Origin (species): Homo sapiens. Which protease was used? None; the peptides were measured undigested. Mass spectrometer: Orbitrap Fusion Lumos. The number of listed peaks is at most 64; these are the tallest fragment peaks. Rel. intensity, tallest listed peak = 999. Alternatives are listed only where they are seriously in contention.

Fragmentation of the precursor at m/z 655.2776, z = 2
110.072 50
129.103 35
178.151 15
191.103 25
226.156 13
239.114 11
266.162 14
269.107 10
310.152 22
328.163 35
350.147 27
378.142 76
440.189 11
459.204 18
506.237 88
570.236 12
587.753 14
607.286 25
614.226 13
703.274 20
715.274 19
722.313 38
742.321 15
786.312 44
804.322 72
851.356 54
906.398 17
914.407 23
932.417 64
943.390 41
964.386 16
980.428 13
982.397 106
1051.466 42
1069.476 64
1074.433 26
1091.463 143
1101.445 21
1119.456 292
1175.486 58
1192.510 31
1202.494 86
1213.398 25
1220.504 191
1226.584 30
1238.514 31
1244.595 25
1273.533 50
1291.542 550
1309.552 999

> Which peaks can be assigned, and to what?
191.103 (y2 +TA), 328.163 (y3 +H), 459.204 (y4 +M), 703.274 (y6 +DE), 804.322 (y7 +T), 932.417 (y8 +K), 1069.476 (y9 +H), 378.142 (b3 +(-17.03)-QEH), 506.237 (b4 +K), 607.286 (b5 +T), 722.313 (b6 +D), 851.356 (b7 +E), 982.397 (b8 +M), 1119.456 (b9 +H), 1220.504 (b10 +T), 310.152 (y3-H2O), 570.236 (y5-H2O), 786.312 (y7-H2O), 914.407 (y8-H2O), 1051.466 (y9-H2O), 964.386 (b8-H2O), 1101.445 (b9-H2O), 1202.494 (b10-H2O), 350.147 (a3), 1091.463 (a9), 1192.510 (a10), 1309.552 (prec), 239.114 (internal-HT), 266.162 (internal-HK), 269.107 (internal-MH), 110.072 (imm(H))

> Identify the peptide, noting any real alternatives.
#1 (-17.03)-QEHKTDEMHTA	0.99

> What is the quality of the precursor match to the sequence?
Calculated m/z 655.2775 implies an error of +0.1 ppm.